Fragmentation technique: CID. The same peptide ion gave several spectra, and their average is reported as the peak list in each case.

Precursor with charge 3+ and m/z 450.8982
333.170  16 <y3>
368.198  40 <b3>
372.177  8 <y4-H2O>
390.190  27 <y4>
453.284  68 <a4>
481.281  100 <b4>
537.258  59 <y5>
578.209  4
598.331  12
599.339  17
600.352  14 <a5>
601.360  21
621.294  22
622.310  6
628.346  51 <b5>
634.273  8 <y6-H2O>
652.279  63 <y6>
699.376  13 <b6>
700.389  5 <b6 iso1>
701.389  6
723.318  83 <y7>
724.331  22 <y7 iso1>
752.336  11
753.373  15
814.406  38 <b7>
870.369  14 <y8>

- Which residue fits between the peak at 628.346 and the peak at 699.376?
  Taking the difference yields 71.030, in agreement with alanine (A), residue mass 71.037.

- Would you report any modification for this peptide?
  Yes, this peptide carries deamidation on N10.

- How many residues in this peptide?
  It contains 12 residues.

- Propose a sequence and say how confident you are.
  RPNLFADFGN[+0.9840]AK (secure, 99%)

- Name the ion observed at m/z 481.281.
  m/z 481.281 is identified as b4, representing the first 4 residues (RPNL), charge 1+.